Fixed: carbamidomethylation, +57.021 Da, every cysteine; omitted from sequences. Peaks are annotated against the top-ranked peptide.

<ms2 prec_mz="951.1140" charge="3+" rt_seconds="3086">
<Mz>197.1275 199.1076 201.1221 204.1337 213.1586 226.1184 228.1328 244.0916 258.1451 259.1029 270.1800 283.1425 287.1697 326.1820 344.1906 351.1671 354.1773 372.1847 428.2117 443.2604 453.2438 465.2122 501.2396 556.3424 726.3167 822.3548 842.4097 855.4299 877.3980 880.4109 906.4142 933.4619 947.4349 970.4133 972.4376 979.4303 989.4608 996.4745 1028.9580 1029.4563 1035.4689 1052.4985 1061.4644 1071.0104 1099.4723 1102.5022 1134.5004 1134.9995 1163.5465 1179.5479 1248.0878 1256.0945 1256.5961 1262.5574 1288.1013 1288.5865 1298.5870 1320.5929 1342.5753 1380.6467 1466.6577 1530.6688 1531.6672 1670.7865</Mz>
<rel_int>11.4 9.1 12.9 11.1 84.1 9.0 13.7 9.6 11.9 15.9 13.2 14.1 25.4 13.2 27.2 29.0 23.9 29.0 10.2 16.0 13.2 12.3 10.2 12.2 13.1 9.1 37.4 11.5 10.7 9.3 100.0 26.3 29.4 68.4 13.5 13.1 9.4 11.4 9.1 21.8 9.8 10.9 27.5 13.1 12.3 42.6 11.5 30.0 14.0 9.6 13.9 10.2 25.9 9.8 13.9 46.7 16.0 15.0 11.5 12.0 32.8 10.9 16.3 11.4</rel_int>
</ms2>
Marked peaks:
m/z 204.1337: y2
m/z 351.1671: y3
m/z 465.2122: y4
m/z 726.3167: y7
m/z 970.4133: y9
m/z 1099.4723: y10
m/z 1342.5753: y12
m/z 1530.6688: y14
m/z 979.4303: y18^2+
m/z 1134.5004: y20^2+
m/z 1248.0878: y23^2+
m/z 213.1586: b2
m/z 270.1800: b3
m/z 287.1697: y3-CH4SO
m/z 906.4142: y9-CH4SO
m/z 1163.5465: y11-CH4SO
m/z 1466.6577: y14-CH4SO
m/z 877.3980: y16-H2O^2+
m/z 947.4349: y18-CH4SO^2+
m/z 1102.5022: y20-CH4SO^2+
m/z 453.2438: b6-H2O
m/z 228.1328: int(GGI)
m/z 259.1029: int(GSGG)
m/z 428.2117: int(ADQL)
m/z 1134.9995: y20^2+ isotope
m/z 1531.6672: y14 isotope
Sequence: LVGSGGIFYADQLSTDKEPM[+15.9949]GGFNM[+15.9949]GK
Certainty: 99%
Other possibilities: none
Chemical formula: C124H191N31O42S2
Calculated mass: 2850.3204 Da
Precursor mass error: -0.1 ppm
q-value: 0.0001
Protein match: Uncharacterized protein (PHATR_43939, B5Y4U4)
Position in protein: 187-213
Species: Phaeodactylum tricornutum
Precursor neutral mass: 2850.320 Da
Residues whose order the peaks leave open: L1-V2, G5-I7, F8-Y9, A10-L13, S14-T15, D16-K17, P19-M20, G21-F23, G26-K27

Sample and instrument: Biological source: Phaeodactylum tricornutum. Experimental condition: material: cells. Proteolytic enzyme: trypsin. Source instrument: Q Exactive Plus.